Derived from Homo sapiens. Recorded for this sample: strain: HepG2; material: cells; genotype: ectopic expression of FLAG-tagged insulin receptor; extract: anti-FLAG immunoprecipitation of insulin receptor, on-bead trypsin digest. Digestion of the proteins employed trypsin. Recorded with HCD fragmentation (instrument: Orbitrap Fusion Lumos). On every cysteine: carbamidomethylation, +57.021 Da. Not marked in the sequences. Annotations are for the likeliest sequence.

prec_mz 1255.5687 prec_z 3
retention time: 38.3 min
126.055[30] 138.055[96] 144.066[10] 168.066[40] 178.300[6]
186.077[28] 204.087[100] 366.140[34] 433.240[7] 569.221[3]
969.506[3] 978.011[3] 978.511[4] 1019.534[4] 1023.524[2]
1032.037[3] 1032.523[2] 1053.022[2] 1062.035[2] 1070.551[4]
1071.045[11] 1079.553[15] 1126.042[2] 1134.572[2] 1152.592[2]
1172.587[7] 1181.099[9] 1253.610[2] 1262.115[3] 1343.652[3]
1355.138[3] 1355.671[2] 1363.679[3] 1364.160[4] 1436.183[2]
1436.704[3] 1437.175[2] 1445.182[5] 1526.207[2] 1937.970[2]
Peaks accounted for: no assignments
Call: unknown